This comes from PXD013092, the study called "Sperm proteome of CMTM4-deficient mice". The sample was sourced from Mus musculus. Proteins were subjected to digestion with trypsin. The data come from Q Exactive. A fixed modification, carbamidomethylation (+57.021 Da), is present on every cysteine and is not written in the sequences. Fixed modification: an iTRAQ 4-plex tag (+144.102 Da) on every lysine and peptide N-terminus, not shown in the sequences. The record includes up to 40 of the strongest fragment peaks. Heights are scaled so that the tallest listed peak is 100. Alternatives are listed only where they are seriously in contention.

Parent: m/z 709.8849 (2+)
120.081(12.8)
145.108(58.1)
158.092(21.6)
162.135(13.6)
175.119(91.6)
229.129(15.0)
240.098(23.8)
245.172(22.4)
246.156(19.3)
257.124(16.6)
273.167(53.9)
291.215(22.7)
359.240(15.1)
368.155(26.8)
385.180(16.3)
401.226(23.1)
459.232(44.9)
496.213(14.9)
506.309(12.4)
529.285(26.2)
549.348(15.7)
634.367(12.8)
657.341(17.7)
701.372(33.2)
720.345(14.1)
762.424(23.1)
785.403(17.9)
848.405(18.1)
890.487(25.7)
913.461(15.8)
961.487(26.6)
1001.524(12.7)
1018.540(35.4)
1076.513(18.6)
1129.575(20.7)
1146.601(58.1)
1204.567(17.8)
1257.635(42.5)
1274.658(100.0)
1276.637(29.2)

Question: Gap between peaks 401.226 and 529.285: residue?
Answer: Measured gap 128.059 versus residue mass 128.059: a match to glutamine (Q).

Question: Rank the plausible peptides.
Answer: QQQQQQFLAR
How sure: 99%

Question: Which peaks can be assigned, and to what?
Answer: 120.08 -> immonium F; 145.11 -> tag ion; 158.09 -> y1-NH3; 175.12 -> y1; 229.13 -> y2-NH3; 245.17 -> a1; 246.16 -> y2; 257.12 -> int QQ; 273.17 -> b1; 359.24 -> y3; 385.18 -> int QQQ; 401.23 -> b2; 506.31 -> y4; 529.29 -> b3; 634.37 -> y5; 657.34 -> b4; 701.37 -> precursor-NH3++; 762.42 -> y6; 785.40 -> b5; 890.49 -> y7; 913.46 -> b6; 1001.52 -> y8-NH3; 1018.54 -> y8; 1129.58 -> y9-NH3; 1146.60 -> y9